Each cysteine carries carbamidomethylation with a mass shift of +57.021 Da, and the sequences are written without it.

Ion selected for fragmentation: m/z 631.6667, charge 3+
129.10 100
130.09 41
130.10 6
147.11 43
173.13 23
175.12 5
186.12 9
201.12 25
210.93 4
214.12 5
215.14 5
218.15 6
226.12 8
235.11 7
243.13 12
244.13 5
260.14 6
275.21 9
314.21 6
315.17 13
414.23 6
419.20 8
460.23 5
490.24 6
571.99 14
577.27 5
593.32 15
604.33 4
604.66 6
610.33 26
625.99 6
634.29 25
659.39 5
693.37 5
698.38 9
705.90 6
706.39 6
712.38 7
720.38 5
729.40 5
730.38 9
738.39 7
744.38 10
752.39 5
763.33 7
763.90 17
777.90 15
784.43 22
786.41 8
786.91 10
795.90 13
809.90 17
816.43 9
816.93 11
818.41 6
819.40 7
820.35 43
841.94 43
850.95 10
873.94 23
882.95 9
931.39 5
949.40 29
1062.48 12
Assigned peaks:
- y1, 147.11
- y2, 275.21
- y6, 659.39
- y15^3+, 593.32
- b3, 419.20
- b13^2+, 744.38
- b14^2+, 809.90
- b15^2+, 873.94
- y1-H2O, 129.10
- y1-NH3, 130.09
- a2, 235.11
- p-CH4SO^3+, 610.33
- p-NH3^3+, 625.99
- y1-H2O 13C, 130.10
ID: DFRPQM[Oxidation]STVRPGVMKK
How sure: 90%
Modified residues: oxidation on M6; Elemental formula: C81H137N25O23S2; Backbone bonds with an ion: 6 of 15; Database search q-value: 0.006; Protein match: Electron transfer flavoprotein subunit alpha (etfA3, Q18AQ5); Precursor neutral mass: 1891.978 Da

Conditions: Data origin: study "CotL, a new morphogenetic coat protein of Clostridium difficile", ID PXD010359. Organism of origin: Clostridioides difficile 630. The digesting enzyme was trypsin. Fragmentation was carried out by HCD, with Q Exactive HF as the instrument.